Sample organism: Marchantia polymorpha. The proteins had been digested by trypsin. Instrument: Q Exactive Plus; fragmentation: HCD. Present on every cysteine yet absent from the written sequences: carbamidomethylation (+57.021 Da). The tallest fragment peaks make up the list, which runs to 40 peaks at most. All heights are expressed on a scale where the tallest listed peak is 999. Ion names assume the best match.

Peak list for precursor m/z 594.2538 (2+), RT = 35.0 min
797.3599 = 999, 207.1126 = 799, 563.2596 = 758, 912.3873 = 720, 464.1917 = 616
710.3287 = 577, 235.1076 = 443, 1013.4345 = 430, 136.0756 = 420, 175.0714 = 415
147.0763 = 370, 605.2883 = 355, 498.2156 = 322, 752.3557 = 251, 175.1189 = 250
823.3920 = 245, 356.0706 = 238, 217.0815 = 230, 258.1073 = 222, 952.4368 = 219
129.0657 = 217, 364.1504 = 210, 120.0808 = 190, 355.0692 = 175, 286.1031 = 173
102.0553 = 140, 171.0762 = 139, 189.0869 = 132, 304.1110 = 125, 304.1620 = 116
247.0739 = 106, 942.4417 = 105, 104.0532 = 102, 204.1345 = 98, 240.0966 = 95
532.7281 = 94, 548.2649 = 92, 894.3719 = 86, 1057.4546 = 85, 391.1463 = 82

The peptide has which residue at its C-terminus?
Residue: arginine (R).

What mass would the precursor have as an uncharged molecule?
The m/z less the proton mass (1.00728), all multiplied by 2, is 1186.493 Da.

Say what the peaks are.
102.0553 (immonium E), 120.0808 (immonium F), 147.0763 (a2), 171.0762 (internal ST-H2O), 175.0714 (b2), 175.1189 (y1), 189.0869 (internal ST), 207.1126 (internal SF-CO), 217.0815 (internal TD), 235.1076 (internal SF), 258.1073 (b3-H2O), 286.1031 (internal STD-H2O), 304.1110 (internal STD), 304.1620 (y2), 391.1463 (b4), 464.1917 (y3), 498.2156 (y8-H2O^2+), 563.2596 (y4), 710.3287 (y5), 797.3599 (y6), 894.3719 (y7-H2O), 912.3873 (y7), 1013.4345 (y8)

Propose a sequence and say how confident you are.
1) SSTDSFVCER	near certain, 99%

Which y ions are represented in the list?
y1, y2, y3, y4, y5, y6, y7 and y8.

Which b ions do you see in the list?
b2 and b4.

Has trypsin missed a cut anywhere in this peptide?
No missed sites.